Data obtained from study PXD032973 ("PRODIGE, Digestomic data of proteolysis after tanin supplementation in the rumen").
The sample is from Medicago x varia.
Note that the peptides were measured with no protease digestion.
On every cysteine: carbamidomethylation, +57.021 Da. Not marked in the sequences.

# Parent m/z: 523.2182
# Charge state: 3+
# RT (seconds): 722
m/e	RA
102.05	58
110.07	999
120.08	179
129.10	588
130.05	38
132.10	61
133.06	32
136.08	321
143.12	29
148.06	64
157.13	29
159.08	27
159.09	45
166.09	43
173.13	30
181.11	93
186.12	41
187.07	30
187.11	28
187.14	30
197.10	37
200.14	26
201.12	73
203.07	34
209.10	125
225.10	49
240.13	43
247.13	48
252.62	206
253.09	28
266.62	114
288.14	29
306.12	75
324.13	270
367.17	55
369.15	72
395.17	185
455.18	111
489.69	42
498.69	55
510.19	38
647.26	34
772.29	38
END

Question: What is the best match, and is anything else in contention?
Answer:
* HADAHDFDSHTSDL (99%)

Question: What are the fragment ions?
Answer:
- immonium H, 110.07
- immonium F, 120.08
- y1, 132.10
- internal AD-CO, 159.08
- a2, 181.11
- internal AD, 187.07
- internal SH-CO, 197.10
- internal DS, 203.07
- b2, 209.10
- internal SH, 225.10
- y2, 247.13
- internal HD, 253.09
- b5 2+, 266.62
- b3-H2O, 306.12
- b3, 324.13
- a4, 367.17
- b4, 395.17
- b8 2+, 455.18
- b9-H2O 2+, 489.69
- b9 2+, 498.69
- b6, 647.26

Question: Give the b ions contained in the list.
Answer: b2, b3, b4, b5, b6, b8 and b9.

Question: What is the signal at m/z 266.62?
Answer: That's b5 2+ at m/z 266.62, in other words the first 5 residues (HADAH), charge 2+.

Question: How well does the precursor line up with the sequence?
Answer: Theory gives m/z 523.2184; the error is then -0.5 ppm.